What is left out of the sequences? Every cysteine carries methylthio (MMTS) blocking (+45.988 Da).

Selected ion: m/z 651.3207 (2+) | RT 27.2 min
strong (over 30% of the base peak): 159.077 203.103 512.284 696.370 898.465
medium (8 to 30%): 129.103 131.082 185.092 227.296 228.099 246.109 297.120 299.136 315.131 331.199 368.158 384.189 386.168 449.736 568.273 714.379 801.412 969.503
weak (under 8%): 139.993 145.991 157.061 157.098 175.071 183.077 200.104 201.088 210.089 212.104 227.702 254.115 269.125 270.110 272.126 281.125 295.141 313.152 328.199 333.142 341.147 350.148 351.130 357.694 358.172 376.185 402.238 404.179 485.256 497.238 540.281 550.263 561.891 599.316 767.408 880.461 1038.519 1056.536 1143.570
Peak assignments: y2 +PS (203.103), y3 +K (331.199), y4 +A (402.238), y7 +PSQ (714.379), y7++ (357.694), y8 +S (801.412), y9 +P (898.465), y9++ (449.736), y10 +A (969.503), y10++ (485.256), y11 +S (1056.536), y12 +S (1143.570), b2 +SA (159.077), b3 +S (246.109), b4 +S (333.142), b5 +A (404.179), y2-H2O (185.092), y5-H2O (512.284), y6-H2O (599.316), y7-H2O (696.370), y9-H2O (880.461), y11-H2O (1038.519), b3-H2O (228.099), b4-H2O (315.131), b5-H2O (386.168), a2 (131.082), a5 (376.185), internal-SS-H2O (157.061), internal-SS (175.071), internal-QA (200.104), internal-SPS-H2O (254.115), internal-SPS (272.126), internal-PSQ-H2O (295.141), internal-PSQ (313.152), internal-QAK (328.199), internal-PSQA (384.189), internal-PSPSQ (497.238), internal-PSPSQA (568.273)
Candidate: SASSAPSPSQAKPS [0.99]
Mods: none
Theoretical neutral mass: 1300.6259 Da
Cleavages seen: 9 of 13
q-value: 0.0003
Measured neutral mass: 1300.627 Da
Specificity: one end was not made by the enzyme
Residues the ladder does not order: S1-A2, P8-Q10, P13-S14

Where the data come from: Species sampled: Arabidopsis thaliana. Recorded for this sample: strain: Col-0; material: seedlings, 7-day-old; extract: streptavidin pull-down of biotinylated proteins, on-bead trypsin digest. Proteins were cut into peptides with trypsin. Mass spectrometer: Orbitrap Exploris 480. Fragmentation method: HCD.